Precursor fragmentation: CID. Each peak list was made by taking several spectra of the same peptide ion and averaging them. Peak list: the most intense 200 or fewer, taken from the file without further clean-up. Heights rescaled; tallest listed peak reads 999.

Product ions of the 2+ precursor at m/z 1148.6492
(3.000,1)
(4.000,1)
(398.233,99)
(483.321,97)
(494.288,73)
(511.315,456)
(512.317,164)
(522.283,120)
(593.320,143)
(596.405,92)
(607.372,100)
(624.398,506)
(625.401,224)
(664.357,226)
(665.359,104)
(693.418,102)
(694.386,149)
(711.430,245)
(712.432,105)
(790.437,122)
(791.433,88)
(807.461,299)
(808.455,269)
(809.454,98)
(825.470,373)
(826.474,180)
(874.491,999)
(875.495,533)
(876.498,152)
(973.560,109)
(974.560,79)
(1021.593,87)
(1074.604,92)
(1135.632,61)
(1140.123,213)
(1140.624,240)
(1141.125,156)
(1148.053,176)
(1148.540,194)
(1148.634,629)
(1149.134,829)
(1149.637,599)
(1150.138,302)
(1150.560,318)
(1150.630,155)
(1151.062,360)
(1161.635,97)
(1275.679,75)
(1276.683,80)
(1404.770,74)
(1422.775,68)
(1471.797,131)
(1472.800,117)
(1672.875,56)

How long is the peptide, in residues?
Length: 22 residues.

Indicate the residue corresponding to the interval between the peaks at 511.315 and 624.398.
The gap amounts to 113.083; the matching residue is leucine or isoleucine (L/I) at residue mass 113.084.

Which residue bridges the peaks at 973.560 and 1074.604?
Difference 101.044, in line with threonine (T) (residue mass 101.048).

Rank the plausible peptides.
AIVNLISNPVNSTVPIAAEVFK [0.99]

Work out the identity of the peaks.
522.283  y4
593.320  y5
664.357  y6
874.491  y8
973.560  y9
1074.604  y10
1161.635  y11
1275.679  y12
1471.797  y14
1672.875  y16
398.233  b4
511.315  b5
624.398  b6
711.430  b7
825.470  b8
1021.593  b10
1135.632  b11
1422.775  b14
494.288  b5-17
607.372  b6-17
693.418  b7-18
807.461  b8-18
1404.770  b14-18
483.321  a5
596.405  a6
1140.123  precursor-17^2
1148.634  precursor^2
512.317  b5 iso1
625.401  b6 iso1
665.359  y6 iso1
712.432  b7 iso1
808.455  b8-18 iso1
809.454  b8-18 iso2
826.474  b8 iso1
875.495  y8 iso1
876.498  y8 iso2
974.560  y9 iso1
1140.624  precursor-17^2 iso1
1141.125  precursor-17^2 iso2
1149.134  precursor^2 iso1
1149.637  precursor^2 iso2
1150.138  precursor^2 iso3
1276.683  y12 iso1
1472.800  y14 iso1

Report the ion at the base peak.
The ion y8 gives the peak at m/z 874.491; it corresponds to the last 8 residues (PIAAEVFK), charge 1+.